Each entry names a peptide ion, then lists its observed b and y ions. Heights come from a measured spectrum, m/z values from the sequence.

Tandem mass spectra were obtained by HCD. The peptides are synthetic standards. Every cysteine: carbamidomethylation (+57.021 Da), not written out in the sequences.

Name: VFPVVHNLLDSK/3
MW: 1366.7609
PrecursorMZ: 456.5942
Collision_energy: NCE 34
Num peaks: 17
147.113 18 y1
234.145 100 y2
247.144 22 b2
344.197 2 b3
349.172 19 y3
413.725 24 y7 2+
443.265 1 b4
462.256 14 y4
463.259 22 y8 2+
512.793 12 y9 2+
561.319 46 y10 2+
575.340 12 y5
634.854 3 y11 2+
689.383 28 y6
826.442 37 y7
925.510 30 y8
1024.579 7 y9

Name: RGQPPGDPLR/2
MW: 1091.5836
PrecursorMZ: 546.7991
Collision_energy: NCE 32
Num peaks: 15
175.119 28 y1
288.203 1 y2
297.161 1 b6 2+
342.188 4 b3
354.675 1 b7 2+
376.208 2 y7 2+
385.256 100 y3
403.201 1 b8 2+
593.315 1 b6
654.357 2 y6
708.342 87 b7
751.410 5 y7
805.395 1 b8
918.479 4 b9
936.490 2 y9

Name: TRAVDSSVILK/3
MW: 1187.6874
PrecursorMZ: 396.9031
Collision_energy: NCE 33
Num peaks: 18
147.113 100 y1
165.100 3 b3 2+
187.144 2 y3 2+
236.678 2 y4 2+
258.156 37 b2
260.197 80 y2
272.148 4 b5 2+
329.193 52 b3
373.281 57 y3
428.262 40 b4
472.349 25 y4
543.289 78 b5
559.381 21 y5
630.321 22 b6
646.413 15 y6
717.353 24 b7
761.440 6 y7
816.421 5 b8

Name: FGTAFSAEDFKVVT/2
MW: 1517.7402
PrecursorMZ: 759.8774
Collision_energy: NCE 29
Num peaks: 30
120.066 21 y1
205.097 53 b2
219.134 51 y2
306.145 100 b3
318.202 4 y3
377.182 55 b4
446.297 30 y4
498.256 2 y9 2+
524.250 21 b5
571.790 2 y10 2+
593.366 17 y5
601.280 13 b11 2+
611.282 7 b6
650.814 19 b12 2+
682.320 6 b7
686.343 8 y13 2+
700.348 8 b13 2+
708.393 9 y6
811.362 5 b8
837.435 11 y7
926.389 13 b9
995.504 50 y9
1073.457 11 b10
1142.573 28 y10
1201.552 14 b11
1213.610 9 y11
1300.621 31 b12
1314.658 2 y12
1371.679 4 y13
1399.689 3 b13

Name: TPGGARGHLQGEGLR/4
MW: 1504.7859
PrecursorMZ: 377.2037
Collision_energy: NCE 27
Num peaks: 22
175.119 5 y1
199.108 2 b2
283.156 2 b9 3+
288.203 1 y2
325.842 1 b10 3+
330.177 1 y6 2+
344.849 3 b11 3+
345.224 10 y3
367.688 4 b8 2+
386.719 3 y7 2+
417.562 2 y12 3+
424.230 3 b9 2+
436.569 26 y13 3+
455.249 1 y8 2+
468.920 100 y14 3+
474.267 4 y4
531.289 25 y5
625.839 4 y12 2+
654.350 18 y13 2+
659.347 8 y6
734.369 1 b8
772.431 1 y7

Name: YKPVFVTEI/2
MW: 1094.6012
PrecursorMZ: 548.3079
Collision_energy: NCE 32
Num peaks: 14
132.102 100 y1
261.145 15 y2
292.166 47 b2
318.181 3 b5 2+
362.192 27 y3
461.261 3 y4
488.287 7 b4
608.329 4 y5
635.355 29 b5
734.424 27 b6
804.450 11 y7
835.471 25 b7
932.545 3 y8
964.514 23 b8

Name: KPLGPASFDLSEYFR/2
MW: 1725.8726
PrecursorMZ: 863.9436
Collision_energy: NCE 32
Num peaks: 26
175.119 21 y1
226.155 24 b2
339.239 31 b3
396.261 26 b4
485.251 15 y3
564.350 6 b6
614.293 4 y4
651.382 3 b7
666.317 16 y11 2+
694.828 9 y12 2+
701.325 16 y5
751.370 4 y13 2+
799.896 44 y14 2+
814.409 51 y6
913.478 10 b9
929.436 21 y7
1076.505 26 y8
1163.537 33 y9
1234.574 14 y10
1242.636 6 b12
1331.627 56 y11
1388.648 100 y12
1405.700 2 b13
1501.732 51 y13
1552.768 2 b14
1598.785 30 y14

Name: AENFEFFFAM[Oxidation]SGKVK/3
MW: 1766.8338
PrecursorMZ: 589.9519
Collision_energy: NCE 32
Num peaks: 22
147.113 13 y1
201.087 25 b2
246.181 3 y2
315.130 7 b3
333.186 2 y6 2+
368.705 2 y7 2+
431.298 3 y4
442.239 4 y8 2+
462.198 2 b4
515.773 7 y9 2+
518.330 10 y5
589.307 10 y10 2+
653.829 7 y11 2+
665.365 9 y6
727.363 54 y12 2+
736.402 18 y7
784.384 100 y13 2+
848.906 1 y14 2+
883.471 16 y8
1030.539 12 y9
1177.607 10 y10
1306.650 3 y11